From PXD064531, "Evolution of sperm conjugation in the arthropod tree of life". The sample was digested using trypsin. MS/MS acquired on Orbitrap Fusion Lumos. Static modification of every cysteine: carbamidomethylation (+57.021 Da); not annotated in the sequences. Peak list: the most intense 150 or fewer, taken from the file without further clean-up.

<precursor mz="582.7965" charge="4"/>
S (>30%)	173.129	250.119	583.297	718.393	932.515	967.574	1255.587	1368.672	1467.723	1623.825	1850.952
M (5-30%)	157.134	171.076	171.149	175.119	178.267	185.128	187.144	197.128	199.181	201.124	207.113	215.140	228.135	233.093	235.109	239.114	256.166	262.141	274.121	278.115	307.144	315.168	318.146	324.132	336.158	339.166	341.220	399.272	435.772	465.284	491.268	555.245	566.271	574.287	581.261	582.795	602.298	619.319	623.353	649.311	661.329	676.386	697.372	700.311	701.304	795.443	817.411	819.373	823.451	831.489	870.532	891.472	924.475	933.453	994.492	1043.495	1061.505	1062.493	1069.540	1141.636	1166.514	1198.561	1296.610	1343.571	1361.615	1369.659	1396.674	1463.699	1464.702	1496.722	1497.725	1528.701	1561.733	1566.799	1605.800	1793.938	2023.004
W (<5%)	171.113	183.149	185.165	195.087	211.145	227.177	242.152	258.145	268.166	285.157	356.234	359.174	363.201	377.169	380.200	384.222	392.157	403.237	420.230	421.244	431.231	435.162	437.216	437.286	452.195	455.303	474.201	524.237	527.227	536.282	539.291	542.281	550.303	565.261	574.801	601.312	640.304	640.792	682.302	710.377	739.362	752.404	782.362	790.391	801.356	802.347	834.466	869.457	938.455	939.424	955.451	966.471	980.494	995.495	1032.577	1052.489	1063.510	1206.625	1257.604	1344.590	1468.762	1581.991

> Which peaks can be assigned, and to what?
262.141 → y2 +DK
377.169 → y3 +D
524.237 → y4 +F
819.373 → y7 +THG
1061.505 → y9 +EI
1198.561 → y10 +H
1255.587 → y11 +G
1368.672 → y12 +I
1467.723 → y13 +V
1566.799 → y14 +V
1623.825 → y15 +G
1793.938 → y17 +GI
1850.952 → y18 +G
201.124 → b2 +SL
315.168 → b3 +N
700.311 → y6-18
701.304 → y6-17
801.356 → y7-18
802.347 → y7-17
1043.495 → y9-18
1605.800 → y15-18
173.129 → a2
171.113 → int. GI
187.144 → int. IT-28
195.087 → int. GH
197.128 → int. IT-18
215.140 → int. IT
228.135 → int. LN
239.114 → int. TH
250.119 → int. NY-28
256.166 → int. GVV
278.115 → int. NY
285.157 → int. GGIG
324.132 → int. GHE
392.157 → int. NYGG
437.216 → int. IGHE

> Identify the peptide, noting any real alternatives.
SLNYGGIGVVIGHEITHGFDDK
Assignment confidence: 0.99

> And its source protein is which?
Peptidase M13 C-terminal domain-containing protein (g.37977, A0A1B6GI36, Cuerna arida), residues 269 to 290.

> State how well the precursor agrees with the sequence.
That is an error of +1.0 ppm, since the calculated m/z is 582.7959.